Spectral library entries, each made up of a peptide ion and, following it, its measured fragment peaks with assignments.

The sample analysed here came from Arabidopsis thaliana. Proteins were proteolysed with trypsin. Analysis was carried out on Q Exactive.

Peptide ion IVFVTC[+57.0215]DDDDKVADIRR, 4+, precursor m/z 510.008
BEGIN PEAKS
429.279:7
444.297:6 <y3>
486.781:18 <y8²⁺>
500.768:5
544.299:10 <y9²⁺>
553.746:5
601.813:9 <y10²⁺>
659.329:23 <y11²⁺>
712.407:6 <y6-NH3>
739.840:22 <b13²⁺>
789.870:100 <y13²⁺>
819.432:7
839.408:20 <y14²⁺>
1098.433:9
1121.950:8
END PEAKS
P(correct): 0.99

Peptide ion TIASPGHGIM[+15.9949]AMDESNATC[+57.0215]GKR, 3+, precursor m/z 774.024
BEGIN PEAKS
520.269:6 <y4>
621.320:13 <y5>
650.289:8
678.973:7
692.356:7 <y6>
715.757:5
753.023:5
767.353:12
796.873:4
806.395:15 <y7>
893.421:18 <y8>
926.408:8
942.433:38 <y18-CH4SO²⁺>
965.418:25 <y18-H2O²⁺>
974.432:100 <y18²⁺>
1017.951:34 <y19²⁺>
1021.470:24 <y20-CH4SO²⁺>
1022.464:30 <y9>
1035.955:7
1044.458:24 <y20-H2O²⁺>
1053.464:97 <y20²⁺>
1084.458:8
1137.500:35 <y10>
1268.542:23 <y11>
END PEAKS
P(correct): 0.95

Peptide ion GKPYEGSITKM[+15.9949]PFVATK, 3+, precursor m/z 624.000
BEGIN PEAKS
540.965:15
562.297:34 <y15³⁺>
620.322:4
629.298:4
648.358:10 <y12²⁺>
662.391:38 <y6>
680.883:13 <y13-CH4SO²⁺>
712.879:19 <y13²⁺>
719.354:9
745.424:8 <y7-CH4SO>
762.412:20 <y14-CH4SO²⁺>
794.414:20 <y14²⁺>
801.933:10
809.427:12 <y7>
810.943:74 <y15-CH4SO²⁺>
833.932:11 <y15-H2O²⁺>
842.935:100 <y15²⁺>
874.533:5
876.449:9
937.517:4 <y8>
974.566:4 <y9-CH4SO>
1023.496:4
1038.573:12 <y9>
1061.552:6 <b10>
END PEAKS
P(correct): 0.99

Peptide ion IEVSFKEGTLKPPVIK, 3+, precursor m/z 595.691
BEGIN PEAKS
407.265:9 <internal-PPVI>
456.321:8 <y4>
481.958:5 <y13³⁺>
492.248:5 <internal-SFKE>
514.978:11 <y14³⁺>
529.303:6
532.331:4 <y10-H2O²⁺>
535.367:9
541.338:5 <y10²⁺>
553.373:81 <y5>
557.994:6 <y15³⁺>
573.311:4
591.313:8
605.383:23 <y11²⁺>
628.375:3
642.369:6
649.376:5
657.394:4
678.916:24 <y12²⁺>
681.468:14 <y6>
684.924:2
693.422:3
698.914:8
702.350:3
706.899:3
713.424:8 <y13-H2O²⁺>
722.439:67 <y13²⁺>
745.399:3
749.424:5
754.440:3 <b14-H2O²⁺>
762.952:20 <y14-H2O²⁺>
771.972:100 <y14²⁺>
794.548:9 <y7>
804.464:5
806.516:3
819.478:3
827.481:21 <y15-H2O²⁺>
836.488:66 <y15²⁺>
844.459:3
862.466:6
891.496:9
895.602:6 <y8>
935.563:4
950.573:4
952.622:36 <y9>
973.510:3 <b9-H2O>
990.552:16
1063.653:11 <y10-H2O>
1081.665:49 <y10>
1087.608:4
1101.600:4
1119.612:10
1184.667:9
1209.756:18 <y11>
1232.691:5 <b11>
1283.738:6
1297.768:6
END PEAKS
P(correct): 0.99

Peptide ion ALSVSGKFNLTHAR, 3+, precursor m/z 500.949
BEGIN PEAKS
484.272:41 <y4>
522.293:21 <y9²⁺>
565.810:95 <y10²⁺>
597.352:30 <y5>
615.341:29 <y11²⁺>
636.813:100
658.864:100 <y12²⁺>
693.355:19
711.388:30 <y6>
858.457:76 <y7>
1150.532:26
1165.021:29
END PEAKS
P(correct): 0.99